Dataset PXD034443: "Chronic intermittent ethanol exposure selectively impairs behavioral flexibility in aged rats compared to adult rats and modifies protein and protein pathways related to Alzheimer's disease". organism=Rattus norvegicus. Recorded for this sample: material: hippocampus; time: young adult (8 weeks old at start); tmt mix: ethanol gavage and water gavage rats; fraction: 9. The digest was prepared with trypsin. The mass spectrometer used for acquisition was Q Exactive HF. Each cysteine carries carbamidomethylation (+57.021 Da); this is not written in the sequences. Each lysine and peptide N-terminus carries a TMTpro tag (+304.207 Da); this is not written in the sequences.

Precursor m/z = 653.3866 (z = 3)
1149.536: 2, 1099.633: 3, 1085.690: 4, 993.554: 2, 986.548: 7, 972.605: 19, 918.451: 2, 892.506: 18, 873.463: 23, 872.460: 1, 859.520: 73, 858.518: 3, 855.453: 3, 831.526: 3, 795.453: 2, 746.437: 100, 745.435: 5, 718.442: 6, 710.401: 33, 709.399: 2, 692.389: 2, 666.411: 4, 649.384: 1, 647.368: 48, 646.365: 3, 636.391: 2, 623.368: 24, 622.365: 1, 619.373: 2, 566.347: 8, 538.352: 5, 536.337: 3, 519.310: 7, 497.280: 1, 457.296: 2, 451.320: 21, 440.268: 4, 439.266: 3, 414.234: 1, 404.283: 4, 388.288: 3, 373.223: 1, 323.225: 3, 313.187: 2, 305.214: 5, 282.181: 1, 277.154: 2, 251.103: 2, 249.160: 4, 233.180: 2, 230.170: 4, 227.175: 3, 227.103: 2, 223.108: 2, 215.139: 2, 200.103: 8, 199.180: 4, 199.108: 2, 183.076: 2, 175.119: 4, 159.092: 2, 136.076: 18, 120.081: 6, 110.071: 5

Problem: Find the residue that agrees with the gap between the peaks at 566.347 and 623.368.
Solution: With a residue mass of 57.021, glycine (G) matches the gap of 57.021.

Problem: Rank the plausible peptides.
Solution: VDQVIILYSGDK
ID confidence: confident, 99%
Also possible: none

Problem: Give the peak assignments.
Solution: 451.320 (y1), 566.347 (y2), 623.368 (y3), 710.401 (y4), 873.463 (y5), 986.548 (y6), 1099.633 (y7), 404.283 (b1), 519.310 (b2), 647.368 (b3), 746.437 (b4), 859.520 (b5), 972.605 (b6), 1085.690 (b7), 692.389 (y4-H2O), 855.453 (y5-H2O), 619.373 (a3), 718.442 (a4), 831.526 (a5), 199.180 (int(II-CO)), 223.108 (int(YS-CO)), 227.175 (int(II)), 249.160 (int(LY-CO)), 251.103 (int(YS)), 277.154 (int(LY)), 136.076 (Imm-Y), 305.214 (whole tag)

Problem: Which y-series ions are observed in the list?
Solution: y1, y2, y3, y4, y5, y6 and y7.

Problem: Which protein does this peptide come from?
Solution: Coxsackievirus and adenovirus receptor homolog (Cxadr, Q9R066), residues 67 to 78.

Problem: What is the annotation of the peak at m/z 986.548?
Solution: The peak at m/z 986.548 is y6: the last 6 residues (LYSGDK), charge 1+.